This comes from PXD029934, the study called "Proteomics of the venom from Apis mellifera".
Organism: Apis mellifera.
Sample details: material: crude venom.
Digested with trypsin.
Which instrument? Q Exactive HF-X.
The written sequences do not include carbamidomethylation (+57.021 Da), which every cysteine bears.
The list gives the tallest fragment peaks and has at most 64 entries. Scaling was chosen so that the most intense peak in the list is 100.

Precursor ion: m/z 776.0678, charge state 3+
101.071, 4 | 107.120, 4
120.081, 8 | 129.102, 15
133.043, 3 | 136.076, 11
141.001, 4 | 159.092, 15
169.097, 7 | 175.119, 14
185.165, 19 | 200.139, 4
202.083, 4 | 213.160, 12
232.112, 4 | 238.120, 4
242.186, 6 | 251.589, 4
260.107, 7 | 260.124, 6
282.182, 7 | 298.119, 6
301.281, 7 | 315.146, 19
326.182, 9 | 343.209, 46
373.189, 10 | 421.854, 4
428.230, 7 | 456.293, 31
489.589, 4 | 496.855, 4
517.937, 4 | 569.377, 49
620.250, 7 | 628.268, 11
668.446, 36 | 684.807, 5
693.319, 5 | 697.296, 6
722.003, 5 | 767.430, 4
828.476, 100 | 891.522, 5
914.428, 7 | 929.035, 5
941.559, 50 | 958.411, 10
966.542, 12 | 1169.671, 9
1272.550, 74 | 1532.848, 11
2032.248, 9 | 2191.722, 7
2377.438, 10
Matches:
1. WQLKDENNEDIICVLIPAR: 99%
Modifications: only the fixed ones
Formula: C102H164N28O32S
Calculated mass: 2325.1787 Da
Precursor mass error: +1.2 ppm
Protein: NPC intracellular cholesterol transporter 2 homolog a (551922, A0A7M7TFS9)
Protein positions: 132-150
Neutral mass: 2325.182 Da
Fragment matches:
101.07,imm Q
133.04,imm C(cam)
159.09,imm W
169.10,internal PA
175.12,y1
185.17,internal VL-CO
213.16,internal VL
232.11,internal CV-CO
242.19,internal LK
260.11,internal CV
282.18,internal IPA
298.12,b2-NH3
315.15,b2
326.18,y3-NH3
343.21,y3
373.19,internal ICV
428.23,b3
456.29,y4
569.38,y5
628.27,b10-NH3^2+
668.45,y6
684.81,b11-NH3^2+
693.32,b11^2+
828.48,y7
914.43,b7
941.56,y8
1169.67,y10
1272.55,b10